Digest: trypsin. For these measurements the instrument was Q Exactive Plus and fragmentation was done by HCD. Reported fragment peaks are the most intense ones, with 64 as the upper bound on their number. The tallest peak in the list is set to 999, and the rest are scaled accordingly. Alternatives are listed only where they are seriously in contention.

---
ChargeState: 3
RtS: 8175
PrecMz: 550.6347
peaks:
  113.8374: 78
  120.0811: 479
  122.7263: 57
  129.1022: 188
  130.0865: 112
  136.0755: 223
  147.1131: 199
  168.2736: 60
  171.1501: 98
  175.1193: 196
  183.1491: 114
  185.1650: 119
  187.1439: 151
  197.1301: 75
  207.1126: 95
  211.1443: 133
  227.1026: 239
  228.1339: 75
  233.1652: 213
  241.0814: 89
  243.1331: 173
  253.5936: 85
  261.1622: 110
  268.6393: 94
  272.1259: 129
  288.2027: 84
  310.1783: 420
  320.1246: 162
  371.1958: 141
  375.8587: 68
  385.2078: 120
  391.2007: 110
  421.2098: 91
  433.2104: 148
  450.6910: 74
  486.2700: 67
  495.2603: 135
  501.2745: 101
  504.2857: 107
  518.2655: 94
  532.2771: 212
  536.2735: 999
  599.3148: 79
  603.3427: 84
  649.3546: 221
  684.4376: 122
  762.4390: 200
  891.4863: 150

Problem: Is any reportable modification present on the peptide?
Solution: The answer is no.

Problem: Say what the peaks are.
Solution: 147.1131 y1 +K, 310.1783 y2 +Y, 536.2735 y4 +PE, 268.6393 y4++, 649.3546 y5 +L, 762.4390 y6 +L, 891.4863 y7 +E, 261.1622 b2 +LF, 433.2104 b4 +GD, 532.2771 b5 +V, 129.1022 y1-H2O, 130.0865 y1-NH3, 421.2098 y3-H2O, 518.2655 y4-H2O, 501.2745 y8-H2O++, 233.1652 a2, 504.2857 a5, 183.1491 internal LP-CO, 211.1443 internal LP, 227.1026 internal PE, 228.1339 internal VQ, 243.1331 internal EL, 272.1259 internal GDV, 320.1246 internal FGD, 371.1958 internal QEL, 120.0811 imm. F, 136.0755 imm. Y

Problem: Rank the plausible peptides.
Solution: LFGDVVQELLPEYK, 99%